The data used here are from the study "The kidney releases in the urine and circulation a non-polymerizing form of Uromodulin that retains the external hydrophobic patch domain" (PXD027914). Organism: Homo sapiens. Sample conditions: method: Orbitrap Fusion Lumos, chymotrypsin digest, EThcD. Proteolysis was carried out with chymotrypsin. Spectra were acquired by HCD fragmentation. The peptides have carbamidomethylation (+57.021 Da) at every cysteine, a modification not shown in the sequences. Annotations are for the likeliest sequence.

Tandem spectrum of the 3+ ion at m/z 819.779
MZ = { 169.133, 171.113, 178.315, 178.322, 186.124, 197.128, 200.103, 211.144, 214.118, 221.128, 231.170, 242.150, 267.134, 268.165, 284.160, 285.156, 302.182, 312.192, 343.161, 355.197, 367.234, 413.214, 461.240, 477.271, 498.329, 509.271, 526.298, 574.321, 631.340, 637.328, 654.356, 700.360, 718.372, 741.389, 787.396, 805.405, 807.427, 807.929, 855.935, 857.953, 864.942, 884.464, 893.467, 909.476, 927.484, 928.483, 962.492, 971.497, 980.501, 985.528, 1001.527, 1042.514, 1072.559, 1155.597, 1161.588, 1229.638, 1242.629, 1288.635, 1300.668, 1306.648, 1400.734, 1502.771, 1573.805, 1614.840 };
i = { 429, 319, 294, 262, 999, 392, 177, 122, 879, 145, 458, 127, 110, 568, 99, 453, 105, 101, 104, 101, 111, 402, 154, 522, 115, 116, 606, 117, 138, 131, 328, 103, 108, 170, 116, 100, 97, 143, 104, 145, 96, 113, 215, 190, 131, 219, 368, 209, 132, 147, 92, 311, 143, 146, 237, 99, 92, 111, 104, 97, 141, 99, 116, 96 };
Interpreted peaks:
* 231.17 = y_2 +VL
* 498.33 = y_5 +PVA
* 214.12 = b_2 +NV
* 285.16 = b_3 +A
* 413.21 = b_4 +Q
* 526.30 = b_5 +L
* 654.36 = b_6 +Q
* 741.39 = b_7 +S
* 927.48 = b_9 +SV
* 1042.51 = b_10 +D
* 1155.60 = b_11 +L
* 1242.63 = b_12 +S
* 807.43 = b_16 2+
* 857.95 = b_17 2+ +T
* 893.47 = b_18 2+ +A
* 980.50 = b_20 2+ +SS
* 509.27 = b_5-NH3
* 637.33 = b_6-NH3
* 909.48 = b_9-H2O
* 884.46 = b_18-H2O 2+
* 971.50 = b_20-H2O 2+
* 186.12 = a_2
* 169.13 = int. PV-CO
* 171.11 = int. VA
* 197.13 = int. PV
* 200.10 = int. AQ
* 242.15 = int. QL
* 268.17 = int. PVA
* 284.16 = int. SPV
* 343.16 = int. ASSP
* 355.20 = int. SPVA
* 367.23 = int. PVAV
* 807.93 = b_16 2+ isotope
Peptide call: NVAQLQSSVDLSGSKVTASSPVAVL
Estimated probability: 99%
Modifications: none
Calculated mass: 2456.3122 Da
Bonds covered: 15 of 24
Protein: IgGFc-binding protein (FCGBP, Q9Y6R7)
Neutral mass: 2456.315 Da
Order taken from the database: N1-V2, S8-V9, G13-V16, P21-A23, V24-L25